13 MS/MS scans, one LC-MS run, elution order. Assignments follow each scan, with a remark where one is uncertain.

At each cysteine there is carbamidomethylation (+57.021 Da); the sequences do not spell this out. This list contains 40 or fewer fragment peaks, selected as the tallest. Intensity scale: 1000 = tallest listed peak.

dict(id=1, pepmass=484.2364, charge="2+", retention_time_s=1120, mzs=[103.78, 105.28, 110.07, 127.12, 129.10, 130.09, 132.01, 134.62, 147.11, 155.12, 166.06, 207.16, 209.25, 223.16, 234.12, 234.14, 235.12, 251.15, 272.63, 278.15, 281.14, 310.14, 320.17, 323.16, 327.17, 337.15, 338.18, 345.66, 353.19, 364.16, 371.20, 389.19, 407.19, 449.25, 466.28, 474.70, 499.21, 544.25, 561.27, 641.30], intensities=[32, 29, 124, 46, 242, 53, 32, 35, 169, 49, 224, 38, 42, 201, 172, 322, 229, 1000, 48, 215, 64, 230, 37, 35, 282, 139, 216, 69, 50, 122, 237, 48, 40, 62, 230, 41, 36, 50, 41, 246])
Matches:
  [+26.0157]-KGDPHEMK (good)
Explained peaks: 110.07 is imm(H), 127.12 is a1, 129.10 is y1-H2O, 130.09 is y1-NH3, 147.11 is y1, 155.12 is b1, 272.63 is y4 2+, 278.15 is y2, 281.14 is b5 2+, 310.14 is b3-NH3, 327.17 is b3, 337.15 is b6-NH3 2+, 345.66 is b6 2+, 364.16 is internal-PHE, 389.19 is y3-H2O, 407.19 is y3, 544.25 is y4, 561.27 is b5, 641.30 is y5

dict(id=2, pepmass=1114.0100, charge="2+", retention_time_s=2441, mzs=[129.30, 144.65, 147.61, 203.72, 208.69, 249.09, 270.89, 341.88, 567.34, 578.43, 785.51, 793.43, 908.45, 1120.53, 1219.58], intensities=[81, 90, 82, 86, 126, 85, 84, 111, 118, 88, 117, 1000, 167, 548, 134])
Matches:
  VNQDMCMKVPDDPEHLAAR isolated at M+1 (tentative)
Explained peaks: 567.34 is y5, 793.43 is y7, 908.45 is y8, 1120.53 is y10

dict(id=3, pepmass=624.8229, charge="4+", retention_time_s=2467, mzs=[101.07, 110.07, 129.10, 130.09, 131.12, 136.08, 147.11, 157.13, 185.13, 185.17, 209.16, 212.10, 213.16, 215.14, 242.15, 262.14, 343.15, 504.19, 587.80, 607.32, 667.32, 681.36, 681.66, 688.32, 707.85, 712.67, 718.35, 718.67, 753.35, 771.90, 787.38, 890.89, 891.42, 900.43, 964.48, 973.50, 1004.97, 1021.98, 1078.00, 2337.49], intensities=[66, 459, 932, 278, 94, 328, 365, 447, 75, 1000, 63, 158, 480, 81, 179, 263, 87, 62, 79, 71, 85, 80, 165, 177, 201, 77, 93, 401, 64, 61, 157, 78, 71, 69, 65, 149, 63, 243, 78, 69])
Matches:
  IVLQN[+0.9840]GAHEVFNHREVNYIDK (tentative)
  IVLQNGAHEVFNHREVN[+0.9840]YIDK (speculative)
  IVLQNGAHEVFN[+0.9840]HREVNYIDK (speculative)
Explained peaks under the best match: 101.07 is imm(Q), 110.07 is imm(H), 129.10 is y1-H2O, 130.09 is y1-NH3, 136.08 is imm(Y), 147.11 is y1, 185.17 is a2, 213.16 is b2, 242.15 is internal-LQ, 262.14 is y2, 681.66 is y17 3+, 891.42 is y14-H2O 2+, 900.43 is y14 2+, 964.48 is y16 2+, 1021.98 is y17 2+

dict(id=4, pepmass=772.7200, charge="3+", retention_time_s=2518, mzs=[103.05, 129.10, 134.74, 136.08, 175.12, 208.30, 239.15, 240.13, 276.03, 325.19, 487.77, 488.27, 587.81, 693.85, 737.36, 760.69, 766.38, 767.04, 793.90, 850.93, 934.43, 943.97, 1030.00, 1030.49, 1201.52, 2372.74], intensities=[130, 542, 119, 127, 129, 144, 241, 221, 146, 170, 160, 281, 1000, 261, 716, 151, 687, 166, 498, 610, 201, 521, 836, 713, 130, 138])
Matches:
  QKGDWNLSPDAENSREILSR isolated at M+1 (good)
Explained peaks: 175.12 is y1, 239.15 is b2-H2O, 240.13 is b2-NH3, 487.77 is y8 2+, 488.27 is y8 2+ isotope, 587.81 is y10 2+, 693.85 is y12 2+, 737.36 is y13 2+, 766.38 is parent-H2O 3+, 793.90 is y14 2+, 850.93 is y15 2+, 943.97 is y16 2+, 1030.00 is y18 2+

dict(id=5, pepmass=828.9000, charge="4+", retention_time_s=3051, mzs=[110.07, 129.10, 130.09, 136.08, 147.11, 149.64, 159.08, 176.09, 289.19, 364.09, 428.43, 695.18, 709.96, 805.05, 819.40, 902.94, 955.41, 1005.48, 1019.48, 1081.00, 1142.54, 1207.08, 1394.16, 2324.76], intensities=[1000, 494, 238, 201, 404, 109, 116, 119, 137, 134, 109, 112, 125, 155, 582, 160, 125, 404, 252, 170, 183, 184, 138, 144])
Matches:
  TGPSNTEVIHNYGHGGYGLTIHWGCALEAAK isolated at M+2 (tentative)
  TGPSNTEVIHN[+0.9840]YGHGGYGLTIHWGCALEAAK isolated at M+1 (speculative)
  TGPSN[+0.9840]TEVIHNYGHGGYGLTIHWGCALEAAK isolated at M+1 (speculative)
Explained peaks under the best match: 110.07 is imm(H), 129.10 is y1-H2O, 130.09 is y1-NH3, 136.08 is imm(Y), 147.11 is y1, 159.08 is b2, 289.19 is y3, 819.40 is y8, 1005.48 is y9, 1019.48 is b10-NH3, 1142.54 is y10

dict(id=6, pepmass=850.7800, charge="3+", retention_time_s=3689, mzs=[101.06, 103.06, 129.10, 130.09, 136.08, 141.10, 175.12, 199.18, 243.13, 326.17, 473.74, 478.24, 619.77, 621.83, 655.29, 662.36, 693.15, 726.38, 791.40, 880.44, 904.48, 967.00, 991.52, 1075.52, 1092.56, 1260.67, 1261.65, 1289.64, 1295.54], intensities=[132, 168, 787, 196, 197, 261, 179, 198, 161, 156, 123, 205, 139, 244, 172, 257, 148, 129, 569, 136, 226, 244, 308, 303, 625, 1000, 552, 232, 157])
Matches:
  AKVM[+15.9949]VCQLEITPATSLEALTMAR isolated at M+1 (good)
Explained peaks: 141.10 is b3-H2O 2+, 175.12 is y1, 243.13 is internal-LE, 473.74 is b8 2+, 478.24 is y4, 621.83 is y12-H2O 2+, 662.36 is y6, 791.40 is y7, 904.48 is y8, 991.52 is y9, 1075.52 is b9, 1092.56 is y10, 1260.67 is y12, 1261.65 is a11, 1289.64 is b11

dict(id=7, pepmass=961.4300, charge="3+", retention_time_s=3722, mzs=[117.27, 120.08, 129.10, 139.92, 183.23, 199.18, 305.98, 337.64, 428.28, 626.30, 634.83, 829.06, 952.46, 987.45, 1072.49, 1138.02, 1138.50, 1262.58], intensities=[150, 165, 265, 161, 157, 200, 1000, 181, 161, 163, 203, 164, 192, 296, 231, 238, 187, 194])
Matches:
  M[+15.9949]PN[+0.9840]TFMAVAMDLCDRDSPFGSIHPR (speculative)
  M[+15.9949]PNTFMAVAMDLCDRDSPFGSIHPR isolated at M+1 (speculative)
Explained peaks under the best match: 120.08 is imm(F), 634.83 is y11 2+, 987.45 is y17 2+, 1072.49 is y19 2+, 1138.02 is y20 2+

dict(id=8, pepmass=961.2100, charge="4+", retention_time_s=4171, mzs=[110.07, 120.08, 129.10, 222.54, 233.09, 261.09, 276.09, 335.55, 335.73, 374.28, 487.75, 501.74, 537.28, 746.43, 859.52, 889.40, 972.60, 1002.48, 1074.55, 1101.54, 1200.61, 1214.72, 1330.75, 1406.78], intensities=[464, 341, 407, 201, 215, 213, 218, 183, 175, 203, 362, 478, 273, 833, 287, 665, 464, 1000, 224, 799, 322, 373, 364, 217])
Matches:
  MENFRPNIVVTGCDAFEEDTWDELLIGSVEVKK isolated at M+1 (good)
Explained peaks: 120.08 is imm(F), 129.10 is y1-H2O, 233.09 is a2, 261.09 is b2, 374.28 is y3, 501.74 is b8 2+, 746.43 is y7, 859.52 is y8, 889.40 is b7, 972.60 is y9, 1002.48 is b8, 1101.54 is b9, 1200.61 is b10, 1214.72 is y11

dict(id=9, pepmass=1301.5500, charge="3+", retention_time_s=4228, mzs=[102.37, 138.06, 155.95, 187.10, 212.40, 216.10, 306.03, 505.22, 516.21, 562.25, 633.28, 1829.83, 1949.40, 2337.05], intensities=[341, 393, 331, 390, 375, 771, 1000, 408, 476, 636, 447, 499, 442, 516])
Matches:
  NTDNAWMETEAVNYHDETGEIMDNLMLEAGDDAGK isolated at M+3 (speculative)
  NTDNAWMETEAVNYHDETGEIMDN[+0.9840]LMLEAGDDAGK isolated at M+2 (speculative)
  NTDNAWMETEAVN[+0.9840]YHDETGEIMDNLMLEAGDDAGK isolated at M+2 (speculative)
Explained peaks under the best match: 216.10 is b2, 505.22 is y5, 516.21 is b5, 562.25 is y6, 633.28 is y7

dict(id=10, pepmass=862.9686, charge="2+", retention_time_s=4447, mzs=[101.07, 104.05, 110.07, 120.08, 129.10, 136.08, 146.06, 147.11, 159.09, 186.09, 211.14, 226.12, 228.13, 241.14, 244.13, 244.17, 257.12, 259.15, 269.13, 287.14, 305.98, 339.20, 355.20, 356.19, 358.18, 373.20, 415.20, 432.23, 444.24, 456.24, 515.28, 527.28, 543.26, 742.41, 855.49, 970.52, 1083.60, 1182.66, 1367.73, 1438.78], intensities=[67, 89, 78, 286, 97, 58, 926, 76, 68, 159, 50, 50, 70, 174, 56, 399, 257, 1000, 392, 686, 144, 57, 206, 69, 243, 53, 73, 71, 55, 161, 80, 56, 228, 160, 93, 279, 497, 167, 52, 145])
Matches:
  [+26.0157]-M[+15.9949]IAGQVLDINLAAEPK (fair)
Explained peaks: 101.07 is imm(Q), 104.05 is imm(M), 129.10 is y1-H2O, 146.06 is a1, 147.11 is y1, 186.09 is internal-GQ, 228.13 is internal-QV, 244.17 is y2, 257.12 is internal-AGQ, 259.15 is a2, 269.13 is b2-H2O, 287.14 is b2, 355.20 is y3-H2O, 356.19 is internal-AGQV, 358.18 is b3, 373.20 is y3, 415.20 is b4, 444.24 is y4, 456.24 is internal-QVLD, 515.28 is y5, 543.26 is b5, 742.41 is y7, 855.49 is y8, 970.52 is y9, 1083.60 is y10, 1182.66 is y11, 1367.73 is y13, 1438.78 is y14

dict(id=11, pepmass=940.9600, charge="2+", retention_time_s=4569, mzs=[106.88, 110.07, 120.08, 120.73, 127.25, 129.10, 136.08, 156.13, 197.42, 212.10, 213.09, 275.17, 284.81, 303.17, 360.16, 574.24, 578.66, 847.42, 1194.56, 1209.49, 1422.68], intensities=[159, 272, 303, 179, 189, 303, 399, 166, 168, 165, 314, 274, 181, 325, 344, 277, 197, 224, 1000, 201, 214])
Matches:
  [+26.0157]-EGFVDLPEYPFGLESR (tentative)
Explained peaks: 120.08 is imm(F), 136.08 is imm(Y), 213.09 is b2, 360.16 is b3, 574.24 is b5, 1194.56 is y10, 1422.68 is y12

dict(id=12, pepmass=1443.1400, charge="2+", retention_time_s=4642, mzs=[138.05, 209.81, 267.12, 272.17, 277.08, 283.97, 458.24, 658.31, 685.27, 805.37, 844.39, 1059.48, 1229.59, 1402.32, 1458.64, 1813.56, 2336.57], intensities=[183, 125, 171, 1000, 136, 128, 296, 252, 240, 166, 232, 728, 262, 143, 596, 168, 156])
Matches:
  MYENFVEEVDAVDNGISQWAEGEPR isolated at M+1 (fair)
  MYENFVEEVDAVDN[+0.9840]GISQWAEGEPR (speculative)
Explained peaks under the best match: 267.12 is a2, 272.17 is y2, 458.24 is y4, 658.31 is y6, 685.27 is b5, 844.39 is y7, 1059.48 is y9, 1229.59 is y11, 1458.64 is y13

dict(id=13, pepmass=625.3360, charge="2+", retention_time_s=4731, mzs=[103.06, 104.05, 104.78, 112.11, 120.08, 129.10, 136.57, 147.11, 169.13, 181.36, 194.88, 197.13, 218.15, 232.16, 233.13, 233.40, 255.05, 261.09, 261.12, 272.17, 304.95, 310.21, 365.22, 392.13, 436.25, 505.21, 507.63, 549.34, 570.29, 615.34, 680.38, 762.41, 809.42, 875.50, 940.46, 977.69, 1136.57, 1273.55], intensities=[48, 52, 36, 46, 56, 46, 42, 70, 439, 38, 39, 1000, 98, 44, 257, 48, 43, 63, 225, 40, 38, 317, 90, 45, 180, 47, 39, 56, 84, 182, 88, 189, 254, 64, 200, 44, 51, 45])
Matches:
  [+26.0157]-LGLMEMIAFAK (good)
Explained peaks: 104.05 is imm(M), 112.11 is a1, 120.08 is imm(F), 129.10 is y1-H2O, 147.11 is y1, 169.13 is a2, 197.13 is b2, 218.15 is y2, 261.09 is internal-ME, 310.21 is b3, 365.22 is y3, 392.13 is internal-MEM, 436.25 is y4, 505.21 is internal-LMEM, 549.34 is y5, 570.29 is b5, 680.38 is y6, 809.42 is y7, 940.46 is y8

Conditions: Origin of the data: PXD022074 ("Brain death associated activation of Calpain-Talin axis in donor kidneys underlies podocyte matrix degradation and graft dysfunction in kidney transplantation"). Sample species: Homo sapiens. The sample: run type: fraction series; material: kidney cortex biopsy, pooled; fraction: gel slice 16. The digesting enzyme was trypsin. Acquisition instrument: Q Exactive HF.